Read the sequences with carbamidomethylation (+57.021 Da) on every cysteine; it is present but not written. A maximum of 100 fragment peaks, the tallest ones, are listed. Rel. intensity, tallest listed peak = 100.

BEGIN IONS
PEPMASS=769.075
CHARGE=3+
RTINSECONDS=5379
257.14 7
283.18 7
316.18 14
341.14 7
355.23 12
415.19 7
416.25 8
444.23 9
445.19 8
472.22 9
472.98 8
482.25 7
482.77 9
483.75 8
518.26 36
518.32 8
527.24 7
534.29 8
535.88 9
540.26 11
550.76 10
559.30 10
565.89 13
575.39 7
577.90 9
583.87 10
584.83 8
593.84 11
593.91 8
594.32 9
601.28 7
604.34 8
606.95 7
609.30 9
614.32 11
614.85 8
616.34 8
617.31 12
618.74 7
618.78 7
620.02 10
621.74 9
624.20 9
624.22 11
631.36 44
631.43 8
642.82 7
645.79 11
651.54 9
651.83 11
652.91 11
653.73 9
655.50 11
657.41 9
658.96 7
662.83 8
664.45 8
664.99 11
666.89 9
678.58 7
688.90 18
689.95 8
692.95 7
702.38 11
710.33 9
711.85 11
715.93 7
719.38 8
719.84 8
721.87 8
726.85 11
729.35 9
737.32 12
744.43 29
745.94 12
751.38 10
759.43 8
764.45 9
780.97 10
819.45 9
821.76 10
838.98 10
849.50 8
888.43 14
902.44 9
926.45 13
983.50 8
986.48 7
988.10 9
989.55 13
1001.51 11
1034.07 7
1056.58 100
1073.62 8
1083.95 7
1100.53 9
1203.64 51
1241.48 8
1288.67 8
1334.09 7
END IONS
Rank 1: GSVLSEDVTLTFPTNLIQGSAR - 90%
Backbone bonds with an ion: 7 of 21; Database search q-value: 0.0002; Protein match: Alpha-2-macroglobulin-like (LOC109108327, A0A8C1N7A8); Measured neutral mass: 2304.203 Da; Residues the ladder does not order: G1-T9, P13-N15, Q18-R22
Interpreted peaks:
m/z 1056.58: y10
m/z 1203.64: y11
m/z 631.36: y6
m/z 518.26: y5
m/z 744.43: y7
m/z 316.18: y6++
m/z 888.43: b9
m/z 614.32: y6-NH3
m/z 1001.51: b10
m/z 445.19: int LSED
m/z 983.50: b10-H2O

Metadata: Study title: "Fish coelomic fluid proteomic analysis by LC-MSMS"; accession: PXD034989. enzyme=trypsin. The instrument in this experiment was timsTOF Pro.